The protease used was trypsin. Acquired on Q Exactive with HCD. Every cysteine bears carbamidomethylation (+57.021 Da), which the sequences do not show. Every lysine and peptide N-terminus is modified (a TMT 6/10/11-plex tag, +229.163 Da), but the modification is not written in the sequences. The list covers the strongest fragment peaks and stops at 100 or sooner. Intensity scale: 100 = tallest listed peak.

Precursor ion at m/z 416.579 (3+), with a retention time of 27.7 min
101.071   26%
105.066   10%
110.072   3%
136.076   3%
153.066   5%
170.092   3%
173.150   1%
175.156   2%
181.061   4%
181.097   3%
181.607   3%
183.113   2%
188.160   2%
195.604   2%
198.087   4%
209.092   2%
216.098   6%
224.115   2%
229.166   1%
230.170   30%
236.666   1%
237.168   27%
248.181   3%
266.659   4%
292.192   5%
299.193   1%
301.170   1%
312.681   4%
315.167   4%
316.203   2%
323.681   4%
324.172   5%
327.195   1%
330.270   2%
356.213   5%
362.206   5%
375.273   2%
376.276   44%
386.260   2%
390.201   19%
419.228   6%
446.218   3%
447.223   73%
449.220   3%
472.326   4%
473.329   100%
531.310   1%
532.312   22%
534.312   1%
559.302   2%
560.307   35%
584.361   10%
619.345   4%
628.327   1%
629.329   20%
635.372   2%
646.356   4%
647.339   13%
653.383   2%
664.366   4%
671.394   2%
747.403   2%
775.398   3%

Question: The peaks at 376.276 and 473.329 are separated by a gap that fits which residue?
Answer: A difference of 97.053 is observed; it matches proline (P), residue mass 97.053.

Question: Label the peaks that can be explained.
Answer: imm(Q) 101.071 | SQ-H2O internal 198.087 | SQ internal 216.098 | cleaved tag 230.170 | y2++ 237.168 | a1 362.206 | y1 376.276 | b1 390.201 | a2 419.228 | b2 447.223 | y2 473.329 | a3 532.312 | b3 560.307 | y3-NH3 584.361 | a4 619.345 | b4-H2O 629.329 | b4 647.339 | y4-NH3 671.394 | a5 747.403 | b5 775.398

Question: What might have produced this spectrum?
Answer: CGLSQPK
ID confidence: confident, 99%
Other candidates: -